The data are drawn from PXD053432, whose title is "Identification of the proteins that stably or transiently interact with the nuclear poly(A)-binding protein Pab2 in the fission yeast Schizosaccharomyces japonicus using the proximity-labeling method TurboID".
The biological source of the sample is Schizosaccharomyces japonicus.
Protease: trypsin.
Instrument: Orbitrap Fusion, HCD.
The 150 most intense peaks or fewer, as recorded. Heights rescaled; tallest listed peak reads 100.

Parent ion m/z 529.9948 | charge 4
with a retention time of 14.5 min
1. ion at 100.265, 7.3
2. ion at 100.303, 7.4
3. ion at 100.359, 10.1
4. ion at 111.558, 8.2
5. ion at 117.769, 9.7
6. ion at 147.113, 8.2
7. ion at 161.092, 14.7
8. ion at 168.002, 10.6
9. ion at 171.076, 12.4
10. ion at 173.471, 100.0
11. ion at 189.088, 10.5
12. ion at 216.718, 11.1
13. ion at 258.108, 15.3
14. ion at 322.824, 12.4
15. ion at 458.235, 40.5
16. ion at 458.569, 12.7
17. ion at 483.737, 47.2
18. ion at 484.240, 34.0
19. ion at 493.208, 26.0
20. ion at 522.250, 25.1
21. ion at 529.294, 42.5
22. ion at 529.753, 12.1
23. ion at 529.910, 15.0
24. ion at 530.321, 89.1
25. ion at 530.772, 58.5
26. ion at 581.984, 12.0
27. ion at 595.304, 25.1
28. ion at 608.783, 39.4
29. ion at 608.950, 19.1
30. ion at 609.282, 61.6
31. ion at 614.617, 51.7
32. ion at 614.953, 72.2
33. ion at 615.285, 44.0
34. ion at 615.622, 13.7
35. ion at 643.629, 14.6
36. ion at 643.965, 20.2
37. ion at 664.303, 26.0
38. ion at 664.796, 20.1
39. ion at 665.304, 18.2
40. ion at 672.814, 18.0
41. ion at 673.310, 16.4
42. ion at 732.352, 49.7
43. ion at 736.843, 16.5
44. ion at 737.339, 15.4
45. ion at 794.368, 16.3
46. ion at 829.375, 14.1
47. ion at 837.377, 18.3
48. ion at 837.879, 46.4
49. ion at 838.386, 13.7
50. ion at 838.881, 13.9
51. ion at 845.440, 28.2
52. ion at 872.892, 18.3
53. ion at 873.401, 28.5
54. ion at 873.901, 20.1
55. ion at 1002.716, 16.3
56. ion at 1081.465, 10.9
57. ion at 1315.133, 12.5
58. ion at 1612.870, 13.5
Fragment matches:
| m/z | ion |
|---|---|
| 458.235 | y4 |
| 732.352 | y6 +HH |
| 483.737 | y8^2 +PH |
| 322.824 | y8^3 |
| 608.783 | y10^2 +SY |
| 672.814 | y11^2 +Q |
| 736.843 | y12^2 +Q |
| 837.377 | y14^2 +SN |
| 872.892 | y15^2 +A |
| 614.617 | y16^3 +P |
| 643.629 | y17^3 +S |
| 189.088 | b2 +TS |
| 664.303 | y11-NH3^2 |
| 171.076 | b2-H2O |
| 258.108 | b3-H2O |
| 161.092 | a2 |
| 484.240 | y8^2 isotope |
| 614.953 | y16^3 isotope |
| 615.285 | y16^3 2nd isotope |
| 615.622 | y16^3 3rd isotope |
| 643.965 | y17^3 isotope |
| 673.310 | y11^2 isotope |
| 737.339 | y12^2 isotope |
| 873.401 | y15^2 isotope |
| 873.901 | y15^2 2nd isotope |
Assignment: TSSPASNQQSYPHHHPEGR (0.99)
Modified residues: none
Elemental formula: C88H129N31O31
Precursor error: +1.4 ppm
Intensity explained: 46%
Bond coverage: 10 of 18
Protein: RNA-binding protein (slr1, B6JXA2)
Position in protein: 265-283
Species: Schizosaccharomyces japonicus